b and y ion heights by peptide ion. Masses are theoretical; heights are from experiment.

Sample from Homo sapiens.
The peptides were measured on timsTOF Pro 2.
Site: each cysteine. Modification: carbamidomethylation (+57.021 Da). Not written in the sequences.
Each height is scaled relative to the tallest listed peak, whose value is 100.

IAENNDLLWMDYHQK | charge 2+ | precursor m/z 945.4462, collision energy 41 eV
412.230	45	y3
542.257	11	b5
575.294	40	y4
657.284	71	b6
690.321	100	y5
770.368	43	b7
821.361	39	y6
883.452	47	b8
1007.440	39	y7
1069.531	47	b9
1120.524	24	y8
1233.609	8	y9
1315.599	38	b11
1576.721	29	y12

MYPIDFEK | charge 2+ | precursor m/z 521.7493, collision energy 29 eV
276.155	5	y2
295.111	4	b2
423.224	9	y3
538.251	11	y4
620.275	5	b5
651.335	13	y5
748.388	100	y6
911.451	8	y7

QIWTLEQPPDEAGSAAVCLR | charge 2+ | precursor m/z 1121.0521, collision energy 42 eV
428.229	29	b3
448.234	43	y3
529.277	38	b4
547.302	57	y4
618.339	9	y5
642.361	23	b5
689.376	27	y6
771.404	44	b6
776.408	18	y7
833.430	11	y8
899.462	100	b7
904.467	29	y9
996.515	9	b8
1033.510	24	y10
1093.568	9	b9
1148.536	8	y11
1245.589	29	y12
1337.637	4	b11
1342.642	23	y13
1408.674	4	b12
1470.701	19	y14
1599.743	17	y15
1694.802	15	b16

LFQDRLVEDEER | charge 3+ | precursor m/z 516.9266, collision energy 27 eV
261.160	27	b2
304.162	16	y2
330.677	31	b5^2+
387.219	27	b6^2+
388.675	27	y6^2+
433.204	25	y3
523.267	23	y8^2+
548.231	22	y4
580.781	26	y9^2+
644.810	100	y10^2+
660.346	16	b5
677.274	38	y5
718.344	79	y11^2+
773.430	16	b6
776.342	19	y6
872.499	23	b7
889.426	9	y7

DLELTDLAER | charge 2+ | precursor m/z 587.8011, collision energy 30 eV
229.118	9	b2
304.162	7	y2
358.161	48	b3
375.199	17	y3
471.245	16	b4
488.283	11	y4
572.293	8	b5
603.310	32	y5
687.320	8	b6
704.357	76	y6
800.404	7	b7
817.441	100	y7
871.441	3	b8
946.484	41	y8

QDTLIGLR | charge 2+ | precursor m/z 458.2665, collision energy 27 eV
244.093	21	b2
288.203	15	y2
345.140	20	b3
345.224	19	y3
458.309	100	y4
571.309	22	b5
571.393	44	y5
628.330	3	b6
672.440	23	y6
787.467	41	y7

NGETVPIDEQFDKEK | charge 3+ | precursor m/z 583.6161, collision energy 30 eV
301.114	16	b3
402.162	18	b4
404.250	3	y3
501.230	6	b5
576.283	11	y9^2+
598.283	11	b6
624.809	100	y10^2+
666.346	10	y5
674.343	23	y11^2+
711.367	9	b7
724.867	26	y12^2+
789.388	21	y13^2+
794.404	15	y6
817.899	6	y14^2+
923.447	13	y7
1038.474	10	y8
1151.558	11	y9
1248.611	8	y10

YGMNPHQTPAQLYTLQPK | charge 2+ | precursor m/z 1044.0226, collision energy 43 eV
244.166	67	y2
372.224	14	y3
466.175	67	b4
485.308	78	y4
586.356	100	y5
749.419	58	y6
828.346	48	b7
929.393	65	b8
1501.689	49	b13

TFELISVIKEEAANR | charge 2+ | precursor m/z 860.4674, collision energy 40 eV
249.123	100	b2
491.250	26	b4
689.321	20	y6
817.416	10	y7
903.519	64	b8
930.500	50	y8
1031.614	44	b9
1116.601	52	y10
1289.699	25	b11

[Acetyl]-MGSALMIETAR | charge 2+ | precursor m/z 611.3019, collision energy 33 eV
347.204	62	y3
389.149	39	b4
476.246	43	y4
502.233	100	b5
589.330	44	y5
746.358	22	b7
875.400	5	b8
904.492	50	y8

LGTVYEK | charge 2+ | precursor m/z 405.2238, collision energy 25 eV
272.160	11	b3
276.155	15	y2
371.229	4	b4
439.219	25	y3
538.287	11	y4
639.335	20	y5
663.335	7	b6
696.356	100	y6

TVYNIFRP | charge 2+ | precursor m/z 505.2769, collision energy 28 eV
272.172	22	y2
364.187	10	b3
419.240	72	y3
478.230	12	b4
532.324	13	y4
591.314	8	b5
646.367	57	y5
738.382	9	b6
809.430	100	y6
894.483	24	b7
908.499	17	y7